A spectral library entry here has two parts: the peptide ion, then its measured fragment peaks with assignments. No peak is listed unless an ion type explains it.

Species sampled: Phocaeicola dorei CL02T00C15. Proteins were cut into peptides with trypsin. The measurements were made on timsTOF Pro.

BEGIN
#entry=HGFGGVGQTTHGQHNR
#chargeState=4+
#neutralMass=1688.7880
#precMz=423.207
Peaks
(374.684 19) y6 2+
(409.191 12) y3-NH3
(425.208 29) y7 2+
(426.219 22) y3
(456.199 100) b5
(475.731 33) y8 2+
(518.257 15) y15 3+
(527.274 11) a6
(531.251 28) b11-H2O 2+
(554.285 16) y4
(555.267 12) b6
(559.756 16) b12-H2O 2+
(568.273 22) y10 2+
(611.302 54) y5
(748.359 39) y6
(849.411 14) y7
END
P(correct): 0.99

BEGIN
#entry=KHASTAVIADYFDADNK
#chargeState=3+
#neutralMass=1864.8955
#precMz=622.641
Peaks
(348.195 15) b7 2+
(404.739 12) b8 2+
(436.691 7) y7 2+
(440.260 8) b9 2+
(447.217 13) y4
(497.770 16) b10 2+
(562.248 30) y5
(579.303 10) b11 2+
(596.313 21) b6
(692.300 8) y6-NH3
(695.383 100) b7
(709.313 56) y6
(808.466 25) b8
(872.375 29) y7
(879.498 10) b9
(987.405 45) y8
(994.536 15) b10
(1058.437 34) y9
END
P(correct): 0.99

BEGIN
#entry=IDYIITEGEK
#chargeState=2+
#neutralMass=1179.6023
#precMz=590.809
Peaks
(229.117 39) b2
(392.181 68) b3
(563.260 35) y5
(582.301 25) precursor-NH3 2+
(676.349 100) y6
(789.443 32) y7
(952.502 65) y8
(1067.529 66) y9
END
P(correct): 0.99

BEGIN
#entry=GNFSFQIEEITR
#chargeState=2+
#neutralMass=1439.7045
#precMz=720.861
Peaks
(319.141 20) b3
(372.228 9) y3-NH3
(388.163 9) b4-H2O
(389.146 12) b4-NH3
(389.250 12) y3
(406.170 12) b4
(435.737 9) y7-H2O 2+
(518.295 27) y4
(535.228 19) b5-H2O
(553.234 14) b5
(635.328 25) y10 2+
(635.830 28) y10 2+ isotope
(647.336 100) y5
(681.297 9) b6
(711.852 11) precursor-H2O 2+
(712.356 11) precursor-H2O 2+ isotope
(760.418 80) y6
(871.444 12) y7-NH3
(888.475 75) y7
(1035.545 37) y8
(1122.579 30) y9
END
P(correct): 0.99

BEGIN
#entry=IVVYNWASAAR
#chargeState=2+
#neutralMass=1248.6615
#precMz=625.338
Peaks
(213.157 12) b2
(312.228 30) b3
(404.228 26) y4
(475.262 61) y5
(519.261 28) y9 2+
(616.825 14) precursor-NH3 2+
(617.325 20) precursor-NH3 2+ isotope
(661.339 49) y6
(775.385 100) y7
(938.446 99) y8
(1037.515 56) y9
END
P(correct): 0.99